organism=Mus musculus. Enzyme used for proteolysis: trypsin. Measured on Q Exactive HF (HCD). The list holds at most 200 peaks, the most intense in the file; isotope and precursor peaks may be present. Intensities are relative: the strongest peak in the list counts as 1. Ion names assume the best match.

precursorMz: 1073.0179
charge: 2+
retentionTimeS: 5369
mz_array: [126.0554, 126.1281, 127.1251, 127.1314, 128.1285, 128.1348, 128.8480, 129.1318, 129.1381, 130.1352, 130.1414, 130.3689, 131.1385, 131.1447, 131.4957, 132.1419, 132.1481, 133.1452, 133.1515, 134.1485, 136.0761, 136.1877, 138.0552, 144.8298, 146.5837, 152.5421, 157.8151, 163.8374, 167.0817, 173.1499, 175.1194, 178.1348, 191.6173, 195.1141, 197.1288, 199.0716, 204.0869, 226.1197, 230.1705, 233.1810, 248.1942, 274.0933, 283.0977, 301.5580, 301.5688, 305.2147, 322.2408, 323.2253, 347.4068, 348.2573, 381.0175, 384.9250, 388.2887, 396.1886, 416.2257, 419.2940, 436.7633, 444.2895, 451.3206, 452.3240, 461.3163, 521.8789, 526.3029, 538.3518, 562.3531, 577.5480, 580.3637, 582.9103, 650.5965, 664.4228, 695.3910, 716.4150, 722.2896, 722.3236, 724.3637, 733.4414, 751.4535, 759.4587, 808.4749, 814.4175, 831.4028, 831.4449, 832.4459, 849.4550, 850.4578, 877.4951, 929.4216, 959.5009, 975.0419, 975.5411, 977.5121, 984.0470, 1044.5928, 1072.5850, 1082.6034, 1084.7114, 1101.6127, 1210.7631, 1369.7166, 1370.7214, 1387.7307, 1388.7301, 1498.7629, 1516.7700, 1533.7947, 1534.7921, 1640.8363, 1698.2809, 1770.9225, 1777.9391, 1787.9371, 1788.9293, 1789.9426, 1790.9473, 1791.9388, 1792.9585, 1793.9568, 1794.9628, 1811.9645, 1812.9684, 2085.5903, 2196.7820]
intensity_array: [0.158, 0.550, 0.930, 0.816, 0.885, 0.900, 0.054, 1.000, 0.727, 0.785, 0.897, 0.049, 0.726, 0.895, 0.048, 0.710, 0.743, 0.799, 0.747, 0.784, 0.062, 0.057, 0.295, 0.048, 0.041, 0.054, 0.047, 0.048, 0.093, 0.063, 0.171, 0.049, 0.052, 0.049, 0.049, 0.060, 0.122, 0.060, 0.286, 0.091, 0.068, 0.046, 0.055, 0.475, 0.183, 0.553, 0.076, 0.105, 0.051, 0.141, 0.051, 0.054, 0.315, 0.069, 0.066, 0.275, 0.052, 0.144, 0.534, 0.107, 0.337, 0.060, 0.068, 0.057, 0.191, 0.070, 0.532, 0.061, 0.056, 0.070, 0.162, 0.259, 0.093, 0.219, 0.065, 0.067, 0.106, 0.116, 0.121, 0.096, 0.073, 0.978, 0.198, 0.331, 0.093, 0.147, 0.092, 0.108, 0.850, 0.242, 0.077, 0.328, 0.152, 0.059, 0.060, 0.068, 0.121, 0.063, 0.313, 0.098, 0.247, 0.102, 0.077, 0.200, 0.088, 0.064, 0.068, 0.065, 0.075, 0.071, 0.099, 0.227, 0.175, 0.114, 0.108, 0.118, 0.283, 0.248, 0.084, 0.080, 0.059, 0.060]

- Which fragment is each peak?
    451.3206 y1 +K[+304.2071]
  580.3637 y2 +E
  695.3910 y3 +D
  808.4749 y4 +L
  461.3163 b1 +[+304.2071]-R
  929.4216 b4 +WS[+79.9663]D
  562.3531 y2-H2O
  877.4951 y5-H3PO4
  716.4150 b3-H3PO4
  831.4449 b4-H3PO4
  959.5009 b5-H3PO4
  305.2147 intact tag
  126.1281 reporter
  127.1251 reporter
  127.1314 reporter
  128.1285 reporter
  128.1348 reporter
  129.1318 reporter
  129.1381 reporter
  130.1352 reporter
  130.1414 reporter
  131.1385 reporter
  131.1447 reporter
  132.1419 reporter
  132.1481 reporter
  133.1452 reporter
  133.1515 reporter
  134.1485 reporter
  452.3240 y1 M+1
  832.4459 b4-H3PO4 M+1

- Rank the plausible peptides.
  [+304.2071]-RWS[+79.9663]DQLS[+79.9663]LDEK[+304.2071]
ID confidence: 0.99

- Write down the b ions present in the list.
  b1 and b4.

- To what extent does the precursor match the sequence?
  +0.5 ppm, based on a calculated m/z of 1073.0174.

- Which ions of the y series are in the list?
  y1, y2, y3 and y4.